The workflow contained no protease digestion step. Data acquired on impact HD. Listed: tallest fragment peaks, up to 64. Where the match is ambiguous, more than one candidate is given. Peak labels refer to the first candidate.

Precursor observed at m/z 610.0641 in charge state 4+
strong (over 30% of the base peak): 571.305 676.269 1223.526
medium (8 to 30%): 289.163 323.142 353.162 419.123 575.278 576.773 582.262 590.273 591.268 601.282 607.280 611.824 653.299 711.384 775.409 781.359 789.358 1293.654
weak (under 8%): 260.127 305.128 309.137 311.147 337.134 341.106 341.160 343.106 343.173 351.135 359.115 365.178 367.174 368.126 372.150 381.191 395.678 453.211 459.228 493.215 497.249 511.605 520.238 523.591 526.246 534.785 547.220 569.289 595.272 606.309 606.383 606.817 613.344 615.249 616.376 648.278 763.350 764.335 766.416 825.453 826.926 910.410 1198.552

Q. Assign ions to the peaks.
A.
  453.211 y_3
  547.220 b_4
  582.262 y_4
  611.824 y_10^2+
  648.278 a_5
  653.299 y_5
  676.269 b_5
  711.384 y_12^2+
  763.350 y_6-H2O
  764.335 y_6-NH3
  766.416 y_13-H2O^2+
  775.409 y_13^2+
  781.359 y_6
  789.358 b_6
  910.410 y_7
  1293.654 y_11

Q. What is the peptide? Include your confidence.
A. (+42.01)-M(+15.99)DKNELVQKAKLAEQAERYD
Reliability: 98%

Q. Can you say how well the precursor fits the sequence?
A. m/z calculated: 610.0561. Resulting error: +13.0 ppm.

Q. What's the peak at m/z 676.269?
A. That peak, m/z 676.269, is b_5: the first 5 residues (MDKNE), charge 1+.